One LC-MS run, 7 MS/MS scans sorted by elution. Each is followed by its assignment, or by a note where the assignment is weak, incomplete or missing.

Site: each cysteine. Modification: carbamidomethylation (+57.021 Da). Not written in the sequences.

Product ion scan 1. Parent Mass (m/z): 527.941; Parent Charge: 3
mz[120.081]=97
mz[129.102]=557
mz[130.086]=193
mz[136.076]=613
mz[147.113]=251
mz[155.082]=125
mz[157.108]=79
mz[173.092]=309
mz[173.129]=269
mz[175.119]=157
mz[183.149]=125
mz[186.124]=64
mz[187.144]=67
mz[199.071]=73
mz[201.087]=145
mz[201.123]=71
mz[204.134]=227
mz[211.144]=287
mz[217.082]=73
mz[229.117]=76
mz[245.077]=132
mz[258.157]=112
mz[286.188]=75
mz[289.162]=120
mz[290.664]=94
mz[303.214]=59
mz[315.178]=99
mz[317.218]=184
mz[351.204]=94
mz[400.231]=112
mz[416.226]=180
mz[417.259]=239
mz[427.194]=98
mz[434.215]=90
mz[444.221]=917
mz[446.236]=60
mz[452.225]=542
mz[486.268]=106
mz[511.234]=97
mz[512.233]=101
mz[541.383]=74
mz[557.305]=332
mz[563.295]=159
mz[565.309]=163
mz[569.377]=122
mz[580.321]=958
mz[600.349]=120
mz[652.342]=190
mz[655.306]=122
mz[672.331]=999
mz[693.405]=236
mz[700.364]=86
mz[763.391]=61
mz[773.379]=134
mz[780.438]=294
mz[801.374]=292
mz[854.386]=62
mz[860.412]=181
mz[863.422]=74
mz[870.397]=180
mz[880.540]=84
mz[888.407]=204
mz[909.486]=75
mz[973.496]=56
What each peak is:
129.102,y1-H2O
130.086,y1-NH3
136.076,imm Y
147.113,y1
173.129,internal SI-CO
199.071,internal ES-H2O
201.123,internal SI
217.082,internal ES
229.117,internal LD
245.077,internal DE
258.157,b2
286.188,y2-NH3
290.664,y4 2+
303.214,y2
315.178,b3
400.231,y3-NH3
416.226,a4
417.259,y3
427.194,b4-NH3
434.215,internal YNR
444.221,b4
446.236,y7-H2O 2+
557.305,b5
563.295,y4-NH3
580.321,y4
655.306,b6-NH3
672.331,b6
693.405,y5
773.379,a7
780.438,y6
801.374,b7
860.412,a8
870.397,b8-H2O
888.407,b8
909.486,y7
Top hit: RTGELDESIYNRK via the M+1 peak (0.99)

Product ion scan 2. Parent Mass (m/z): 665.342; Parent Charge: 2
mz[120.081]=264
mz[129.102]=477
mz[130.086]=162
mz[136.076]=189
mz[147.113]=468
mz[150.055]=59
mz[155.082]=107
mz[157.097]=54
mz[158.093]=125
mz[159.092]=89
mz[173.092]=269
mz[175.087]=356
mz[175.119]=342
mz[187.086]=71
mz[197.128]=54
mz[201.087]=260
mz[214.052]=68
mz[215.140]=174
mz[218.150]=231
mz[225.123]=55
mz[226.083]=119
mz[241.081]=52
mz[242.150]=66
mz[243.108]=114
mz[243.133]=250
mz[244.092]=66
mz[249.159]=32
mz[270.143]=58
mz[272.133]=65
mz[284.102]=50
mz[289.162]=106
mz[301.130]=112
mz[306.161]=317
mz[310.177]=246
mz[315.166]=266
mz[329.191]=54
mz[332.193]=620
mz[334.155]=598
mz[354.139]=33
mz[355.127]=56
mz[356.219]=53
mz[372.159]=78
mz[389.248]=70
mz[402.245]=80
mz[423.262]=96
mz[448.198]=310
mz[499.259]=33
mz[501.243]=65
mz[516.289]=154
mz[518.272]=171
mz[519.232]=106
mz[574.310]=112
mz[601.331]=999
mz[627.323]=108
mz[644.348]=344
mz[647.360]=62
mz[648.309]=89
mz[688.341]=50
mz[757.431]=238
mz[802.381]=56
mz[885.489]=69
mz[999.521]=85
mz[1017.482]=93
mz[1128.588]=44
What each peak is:
158.093,y1-NH3
173.092,a2
175.119,y1
201.087,b2
272.133,y2-NH3
289.162,y2
402.245,y3
499.259,y4-NH3
516.289,y4
627.323,y5-NH3
644.348,y5
757.431,y6
885.489,y7
Top hit: AEENQIQNLNR via the M+1 peak (0.90)

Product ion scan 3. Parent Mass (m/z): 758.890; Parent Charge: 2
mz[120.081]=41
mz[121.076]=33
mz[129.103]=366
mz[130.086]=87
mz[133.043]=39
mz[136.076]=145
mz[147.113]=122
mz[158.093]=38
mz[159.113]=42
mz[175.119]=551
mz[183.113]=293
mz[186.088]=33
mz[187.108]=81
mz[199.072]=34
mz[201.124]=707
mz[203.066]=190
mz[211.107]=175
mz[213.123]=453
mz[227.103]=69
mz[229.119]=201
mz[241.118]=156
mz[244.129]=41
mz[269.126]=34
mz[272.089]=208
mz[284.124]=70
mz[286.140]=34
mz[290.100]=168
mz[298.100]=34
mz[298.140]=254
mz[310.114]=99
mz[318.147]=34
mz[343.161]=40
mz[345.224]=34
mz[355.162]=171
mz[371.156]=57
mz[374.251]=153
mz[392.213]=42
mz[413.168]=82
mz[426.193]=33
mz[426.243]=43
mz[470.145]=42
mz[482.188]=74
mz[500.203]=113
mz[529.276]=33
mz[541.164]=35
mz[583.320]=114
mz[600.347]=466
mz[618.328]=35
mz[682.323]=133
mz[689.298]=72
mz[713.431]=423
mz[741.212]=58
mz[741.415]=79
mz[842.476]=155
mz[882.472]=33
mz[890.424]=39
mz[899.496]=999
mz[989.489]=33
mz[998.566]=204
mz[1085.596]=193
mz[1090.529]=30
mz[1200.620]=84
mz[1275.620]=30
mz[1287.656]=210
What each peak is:
158.093,y1-NH3
159.113,internal VS-CO
175.119,y1
187.108,internal VS
201.124,a2
203.066,internal SD
211.107,b2-H2O
227.103,internal PE
229.119,b2
244.129,internal SVG
272.089,internal SDS-H2O
286.140,internal VGE
290.100,internal SDS
298.140,b3-H2O
374.251,y3
413.168,b4-H2O
500.203,b5-H2O
583.320,y5-NH3
600.347,y5
713.431,y6
842.476,y7
882.472,y8-NH3
899.496,y8
998.566,y9
1085.596,y10
1200.620,y11
1287.656,y12
Top hit: EVSDSVGELPEAKR via the M+1 peak (0.99)

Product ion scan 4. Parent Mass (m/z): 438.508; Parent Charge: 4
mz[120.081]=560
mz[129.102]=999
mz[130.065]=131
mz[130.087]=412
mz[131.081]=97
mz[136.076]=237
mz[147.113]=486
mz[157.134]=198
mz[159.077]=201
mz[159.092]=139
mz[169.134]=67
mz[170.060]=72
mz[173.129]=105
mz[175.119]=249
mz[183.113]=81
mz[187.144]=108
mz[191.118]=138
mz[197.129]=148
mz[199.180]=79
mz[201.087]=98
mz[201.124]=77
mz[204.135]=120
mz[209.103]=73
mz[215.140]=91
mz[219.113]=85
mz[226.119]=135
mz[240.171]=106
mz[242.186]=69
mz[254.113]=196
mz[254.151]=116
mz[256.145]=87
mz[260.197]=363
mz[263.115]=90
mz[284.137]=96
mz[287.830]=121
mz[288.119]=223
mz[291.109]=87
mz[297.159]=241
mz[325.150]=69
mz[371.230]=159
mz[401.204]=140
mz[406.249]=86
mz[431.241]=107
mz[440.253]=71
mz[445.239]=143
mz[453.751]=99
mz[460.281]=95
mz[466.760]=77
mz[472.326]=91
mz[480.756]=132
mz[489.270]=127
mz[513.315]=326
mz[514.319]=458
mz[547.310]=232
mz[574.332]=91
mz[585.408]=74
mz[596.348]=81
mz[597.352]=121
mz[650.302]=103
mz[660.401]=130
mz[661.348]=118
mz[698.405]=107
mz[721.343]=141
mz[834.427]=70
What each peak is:
129.102,b2 2+
130.087,y1-NH3
147.113,y1
159.092,imm W
240.171,b2-NH3
242.186,y2-H2O
260.197,y2
288.119,internal SAE
371.230,y3-H2O
401.204,internal LSAE
445.239,b8-NH3 2+
453.751,b8 2+
460.281,y4
480.756,b9-NH3 2+
489.270,b9 2+
547.310,y5
597.352,b5
650.302,internal PWGTAH
698.405,b6
Top hit: KKPWGTAHAILSAELK via the M+1 peak (0.99)

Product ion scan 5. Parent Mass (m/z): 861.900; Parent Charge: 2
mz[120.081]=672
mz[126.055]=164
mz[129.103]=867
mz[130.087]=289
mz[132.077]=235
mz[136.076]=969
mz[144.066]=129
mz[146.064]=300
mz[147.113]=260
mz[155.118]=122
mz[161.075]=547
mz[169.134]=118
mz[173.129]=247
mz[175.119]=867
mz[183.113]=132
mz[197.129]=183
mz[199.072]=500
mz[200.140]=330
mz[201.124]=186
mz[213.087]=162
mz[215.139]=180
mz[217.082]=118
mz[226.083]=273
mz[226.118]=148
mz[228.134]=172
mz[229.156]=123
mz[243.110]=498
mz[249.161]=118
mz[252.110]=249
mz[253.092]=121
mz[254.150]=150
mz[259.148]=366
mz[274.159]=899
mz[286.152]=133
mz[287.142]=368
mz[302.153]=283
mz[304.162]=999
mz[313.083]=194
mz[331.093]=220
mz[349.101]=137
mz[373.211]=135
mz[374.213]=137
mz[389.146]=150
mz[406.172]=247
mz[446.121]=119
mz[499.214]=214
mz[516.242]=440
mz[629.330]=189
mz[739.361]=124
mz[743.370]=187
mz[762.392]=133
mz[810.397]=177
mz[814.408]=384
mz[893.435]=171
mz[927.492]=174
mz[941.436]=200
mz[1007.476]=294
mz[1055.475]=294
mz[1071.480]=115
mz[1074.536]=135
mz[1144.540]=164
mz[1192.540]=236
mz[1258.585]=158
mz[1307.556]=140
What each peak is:
120.081,imm F
129.103,y1-H2O
130.087,y1-NH3
136.076,imm Y
147.113,y1
226.083,b2-NH3
243.110,b2
389.146,b3-NH3
406.172,b3
739.361,y7
Top hit: NQYIETSFGFDTATK via the M+1 peak (0.40)

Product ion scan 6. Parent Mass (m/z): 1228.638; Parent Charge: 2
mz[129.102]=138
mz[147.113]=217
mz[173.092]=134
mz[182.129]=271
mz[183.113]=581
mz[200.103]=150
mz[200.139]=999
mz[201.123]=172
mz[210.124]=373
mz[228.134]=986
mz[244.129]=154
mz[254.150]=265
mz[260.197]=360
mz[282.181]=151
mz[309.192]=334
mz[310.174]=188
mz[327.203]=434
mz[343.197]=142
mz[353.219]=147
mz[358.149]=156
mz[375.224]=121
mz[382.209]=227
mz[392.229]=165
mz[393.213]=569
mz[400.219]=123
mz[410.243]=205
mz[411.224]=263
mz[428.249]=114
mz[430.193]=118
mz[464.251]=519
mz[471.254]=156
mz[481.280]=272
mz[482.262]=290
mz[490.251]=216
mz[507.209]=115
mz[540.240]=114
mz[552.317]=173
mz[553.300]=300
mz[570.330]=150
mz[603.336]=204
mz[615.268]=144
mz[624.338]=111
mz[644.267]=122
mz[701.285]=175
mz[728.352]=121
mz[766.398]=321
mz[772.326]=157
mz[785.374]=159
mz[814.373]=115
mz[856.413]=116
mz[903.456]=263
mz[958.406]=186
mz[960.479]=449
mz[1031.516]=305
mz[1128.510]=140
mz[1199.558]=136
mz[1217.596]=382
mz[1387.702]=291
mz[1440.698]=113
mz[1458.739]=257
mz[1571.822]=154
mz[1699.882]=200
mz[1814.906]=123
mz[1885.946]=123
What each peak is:
129.102,y1-H2O
147.113,y1
173.092,internal TA
183.113,internal VT-H2O
200.139,a2
201.123,internal VT
210.124,b2-H2O
228.134,b2
244.129,internal TAA
260.197,y2
309.192,b3-H2O
310.174,b3-NH3
327.203,b3
343.197,internal VTAA
358.149,internal GHY
375.224,y3
410.243,b4-H2O
411.224,b4-NH3
428.249,b4
481.280,b5-H2O
482.262,b5-NH3
490.251,y4
507.209,internal YIDD
552.317,b6-H2O
553.300,b6-NH3
570.330,b6
603.336,y5
624.338,b7-NH3
766.398,y6
903.456,y7
960.479,y8
1031.516,y9
1217.596,y10
1387.702,y12
1458.739,y13
1571.822,y14
1699.882,y16
1814.906,y17
1885.946,y18
Top hit: QVVTAAADGALAGIWAGHYIDDIK via the M+1 peak (0.99)

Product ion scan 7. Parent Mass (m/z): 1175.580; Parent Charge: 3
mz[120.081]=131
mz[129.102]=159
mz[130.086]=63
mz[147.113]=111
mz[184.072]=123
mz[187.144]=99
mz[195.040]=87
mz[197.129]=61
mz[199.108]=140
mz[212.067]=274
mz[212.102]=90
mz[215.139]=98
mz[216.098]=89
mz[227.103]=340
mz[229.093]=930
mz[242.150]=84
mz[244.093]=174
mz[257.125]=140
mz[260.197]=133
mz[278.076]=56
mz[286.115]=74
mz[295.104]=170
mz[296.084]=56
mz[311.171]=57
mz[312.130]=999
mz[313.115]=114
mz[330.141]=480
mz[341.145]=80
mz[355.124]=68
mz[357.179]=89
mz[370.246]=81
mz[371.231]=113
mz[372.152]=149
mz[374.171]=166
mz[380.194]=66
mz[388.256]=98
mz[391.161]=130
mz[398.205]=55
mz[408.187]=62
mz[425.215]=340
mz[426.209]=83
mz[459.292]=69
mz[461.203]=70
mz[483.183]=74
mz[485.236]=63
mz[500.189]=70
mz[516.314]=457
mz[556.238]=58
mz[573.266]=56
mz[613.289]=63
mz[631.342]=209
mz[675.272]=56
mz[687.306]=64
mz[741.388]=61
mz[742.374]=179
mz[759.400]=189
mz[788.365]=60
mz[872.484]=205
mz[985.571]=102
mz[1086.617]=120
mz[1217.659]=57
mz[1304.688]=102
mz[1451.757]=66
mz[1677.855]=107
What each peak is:
120.081,imm F
129.102,y1-H2O
130.086,y1-NH3
147.113,y1
187.144,internal TI-CO
197.129,internal TI-H2O
199.108,internal PE-CO
212.067,b2-NH3
212.102,internal NP
215.139,internal TI
216.098,internal NT
227.103,internal PE
229.093,b2
242.150,internal QL
244.093,internal DQ
257.125,internal GAQ
260.197,y2
311.171,internal VNP
312.130,b3-H2O
313.115,b3-NH3
330.141,b3
341.145,internal NPE
357.179,internal DQL
370.246,y3-H2O
371.231,y3-NH3
372.152,internal QDGA
374.171,internal PEF
388.256,y3
391.161,internal FDQ
425.215,b4-H2O
459.292,y4
461.203,internal PEFS
516.314,y5
573.266,b5-NH3
631.342,y6
687.306,b6-H2O
741.388,y7-H2O
742.374,y7-NH3
759.400,y7
872.484,y8
985.571,y9
1086.617,y10
1217.659,y11
1304.688,y12
1451.757,y13
1677.855,y15
Top hit: NNTIFDQLTNDNKNVNPEFSMTLIQDGAQIK via the M+2 peak (0.75); alternatively NNTIFDQLTNDNKN[+0.9840]VNPEFSMTLIQDGAQIK via the M+1 peak (0.05); alternatively NNTIFDQLTNDNKNVN[+0.9840]PEFSMTLIQDGAQIK via the M+1 peak (0.05)

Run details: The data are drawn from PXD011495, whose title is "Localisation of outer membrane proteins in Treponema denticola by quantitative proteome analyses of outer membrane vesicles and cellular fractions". The sample under study is from Treponema denticola ATCC 35405. Conditions of this sample: strain: ATCC 35405. Enzymatic digestion was performed using trypsin. MS instrument: Q Exactive | fragmentation: HCD.